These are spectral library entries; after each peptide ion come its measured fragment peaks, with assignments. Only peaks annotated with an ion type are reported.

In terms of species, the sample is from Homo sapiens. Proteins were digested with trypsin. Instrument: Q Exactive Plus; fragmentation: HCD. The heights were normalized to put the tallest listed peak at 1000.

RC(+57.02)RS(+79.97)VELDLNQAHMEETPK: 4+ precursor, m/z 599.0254
101.0711 138 "immonium Q" / 102.0554 279 "immonium E" / 110.0717 1000 "immonium H" / 129.1025 941 "y(1)-H2O" / 130.0863 192 "y(1)-NH3"
147.1126 292 "y(1)" / 226.1550 294 "y(2)-H2O" / 229.1200 246 "y(4)-NH3++" / 244.1656 832 "y(2)" / 271.6340 308 "b(4)-H3PO4++"
321.1690 204 "b(5)-H3PO4++" / 345.2119 109 "y(3)" / 385.6891 123 "b(6)-H3PO4++" / 434.6811 191 "b(6)++" / 436.2042 228 "y(7)++"
499.7458 385 "b(8)-H3PO4++" / 548.7341 466 "b(8)++" / 553.9213 242 "b(13)+++" / 556.2871 158 "b(9)-H3PO4++" / 574.5314 302 "prec-H3PO4++++"
574.7808 584 "prec-H3PO4++++ M+1" / 594.7734 146 "prec-NH3++++" / 595.0186 111 "prec-NH3++++ M+1" / 603.2936 125 "y(5)" / 613.3063 221 "b(10)-H3PO4++"
662.2974 305 "b(10)++" / 677.3361 184 "b(11)-H3PO4++" / 683.6268 136 "b(16)+++" / 712.8564 225 "b(12)-H3PO4++" / 726.3264 148 "b(11)++"
734.3382 255 "y(6)" / 761.8420 167 "b(12)++" / 762.3441 171 "b(12)++ M+1" / 871.3990 193 "y(7)"
Est. probability: 99%

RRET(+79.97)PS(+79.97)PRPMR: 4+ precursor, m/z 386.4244
102.0556 24 "immonium E" / 112.0876 85 "immonium R-NH3" / 157.1085 49 "b(2)++" / 158.0923 33 "y(1)-NH3" / 175.1190 259 "y(1)"
202.1082 24 "y(3)++" / 221.6293 48 "b(3)++" / 254.1628 29 "internal PR" / 263.1482 565 "b(4)-H3PO4++" / 289.1307 19 "y(2)-NH3"
311.6744 44 "b(5)-H3PO4++" / 312.1379 37 "b(4)++" / 320.1743 32 "y(5)-NH3++" / 328.6865 1000 "y(5)++" / 395.1731 107 "b(6)-H3PO4++"
403.2127 227 "y(3)" / 411.7238 82 "y(7)-H3PO4++"
Est. probability: 99%

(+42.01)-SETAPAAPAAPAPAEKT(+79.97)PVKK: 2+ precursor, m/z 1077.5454
102.0558 25 "a(1)" / 129.1024 156 "y(1)-H2O" / 130.0498 30 "b(1)" / 141.1023 52 "internal AP-CO" / 169.0972 190 "internal AP"
240.1341 572 "internal APA" / 241.0811 118 "b(2)-H2O" / 258.1440 61 "internal EK" / 259.0916 54 "b(2)" / 275.2077 84 "y(2)"
311.1708 69 "internal APAA" / 332.1447 25 "a(3)" / 337.1866 60 "internal PAAP" / 342.1292 875 "b(3)-H2O" / 360.1404 246 "b(3)"
408.2210 164 "internal PAAPA" / 413.1664 1000 "b(4)-H2O" / 426.2365 54 "internal PAEK" / 431.1772 468 "b(4)" / 471.3295 162 "y(4)"
479.2629 177 "internal PAAPAA" / 528.2317 97 "b(5)" / 554.3649 149 "y(5)-H3PO4" / 574.3486 27 "y(11)-H3PO4++" / 581.2575 59 "b(6)-H2O"
594.3241 60 "internal PAPAEK" / 599.2687 93 "b(6)" / 670.3062 81 "b(7)" / 693.9059 134 "y(14)-H3PO4++" / 742.8903 120 "y(14)++"
778.4110 21 "y(15)++" / 813.4703 111 "y(17)-H3PO4++" / 862.4555 81 "y(17)++" / 979.5815 54 "y(9)-H3PO4" / 1028.5657 90 "prec-H3PO4++"
1147.6876 201 "y(11)-H3PO4" / 1245.6573 152 "y(11)" / 1316.6755 24 "y(12)" / 1386.8118 233 "y(14)-H3PO4" / 1484.7783 109 "y(14)"
1625.9225 63 "y(17)-H3PO4"
Est. probability: 99%

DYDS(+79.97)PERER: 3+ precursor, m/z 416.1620
112.0871 88 "immonium R-NH3" / 136.0757 460 "immonium Y" / 157.1087 20 "y(1)-H2O" / 158.0913 17 "y(1)-NH3" / 175.1190 266 "y(1)"
230.6351 124 "y(3)++" / 251.1025 689 "a(2)" / 286.1508 34 "y(2)-H2O" / 304.1605 73 "y(2)" / 335.1698 19 "y(5)-NH3++"
343.6828 271 "y(5)++" / 378.1934 418 "y(6)-H3PO4++" / 435.7066 1000 "y(7)-H3PO4++" / 443.2305 35 "y(3)-NH3" / 517.2365 89 "y(8)-H3PO4++"
572.2756 28 "y(4)-NH3"
Est. probability: 99%

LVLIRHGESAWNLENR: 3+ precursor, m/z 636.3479
102.0555 160 "immonium E" / 110.0716 122 "immonium H" / 112.0872 100 "immonium R-NH3" / 158.0921 36 "y(1)-NH3" / 159.0917 1000 "immonium W"
175.1187 277 "y(1)" / 185.1649 632 "a(2)" / 213.1595 216 "b(2)" / 272.1352 109 "y(2)-NH3" / 289.1622 214 "y(2)"
418.2032 90 "y(3)" / 459.7768 43 "b(8)++" / 503.2939 39 "b(9)++" / 531.2829 108 "y(4)" / 628.3064 40 "y(5)-NH3"
645.3306 250 "y(5)" / 791.4028 152 "y(13)++" / 839.4257 104 "y(14)-NH3++" / 847.9400 702 "y(14)++" / 897.4809 159 "y(15)++"
902.4444 91 "y(7)" / 1175.5345 59 "y(10)"
Est. probability: 99%

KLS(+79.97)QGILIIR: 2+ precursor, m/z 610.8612
101.0714 41 "immonium Q" / 101.1077 98 "a(1)" / 158.0923 31 "y(1)-NH3" / 175.1190 409 "y(1)" / 224.1755 45 "b(2)-H2O"
225.1590 95 "b(2)-NH3" / 242.1862 412 "b(2)" / 271.1744 44 "y(2)-NH3" / 288.2019 39 "y(2)" / 311.2069 91 "b(3)-H3PO4"
401.2876 36 "y(3)" / 514.3710 118 "y(4)" / 561.8730 1000 "prec-H3PO4++" / 684.4728 158 "y(6)" / 795.5022 31 "y(7)-NH3"
812.5296 309 "y(7)" / 881.5568 699 "y(8)-H3PO4" / 994.6400 148 "y(9)-H3PO4"
Est. probability: 99%